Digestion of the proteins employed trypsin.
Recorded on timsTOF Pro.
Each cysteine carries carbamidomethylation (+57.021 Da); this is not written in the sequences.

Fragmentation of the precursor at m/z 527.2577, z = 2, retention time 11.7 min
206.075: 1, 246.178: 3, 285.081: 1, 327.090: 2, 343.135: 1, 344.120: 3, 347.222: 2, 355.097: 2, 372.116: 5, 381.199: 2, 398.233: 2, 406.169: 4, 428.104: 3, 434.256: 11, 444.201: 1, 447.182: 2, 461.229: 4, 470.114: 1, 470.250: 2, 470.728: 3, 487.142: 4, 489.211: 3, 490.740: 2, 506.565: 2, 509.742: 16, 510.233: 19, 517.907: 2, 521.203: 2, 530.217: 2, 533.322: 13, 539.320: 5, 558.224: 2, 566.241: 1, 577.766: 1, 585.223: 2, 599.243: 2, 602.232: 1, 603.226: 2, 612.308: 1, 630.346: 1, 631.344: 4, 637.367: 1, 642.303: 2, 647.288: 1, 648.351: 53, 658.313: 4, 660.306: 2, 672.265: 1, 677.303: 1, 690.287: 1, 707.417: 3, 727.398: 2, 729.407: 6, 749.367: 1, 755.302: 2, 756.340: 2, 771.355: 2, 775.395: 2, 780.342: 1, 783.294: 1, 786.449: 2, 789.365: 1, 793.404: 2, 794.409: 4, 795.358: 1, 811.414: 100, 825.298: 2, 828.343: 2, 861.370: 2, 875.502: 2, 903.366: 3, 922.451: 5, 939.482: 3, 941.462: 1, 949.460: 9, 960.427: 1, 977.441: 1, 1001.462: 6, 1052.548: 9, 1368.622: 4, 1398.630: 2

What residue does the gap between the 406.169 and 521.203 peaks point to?
Taking the difference yields 115.034, in agreement with aspartate (D), residue mass 115.027.

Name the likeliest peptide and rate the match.
NQYDVSTVK
Estimated confidence: 99%
Other contenders: none found

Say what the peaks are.
y2 +VK 246.178
y3 +T 347.222
y4 +S 434.256
y5 +V 533.322
y6 +D 648.351
y7 +Y 811.414
y8 +Q 939.482
y8^2 470.250
b3 +NQY 406.169
b4 +D 521.203
y6-18 630.346
y7-18 793.404
y8-17 922.451
y8-18^2 461.229
b5-17 603.226

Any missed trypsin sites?
Missed sites: 0.

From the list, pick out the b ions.
b3 and b4.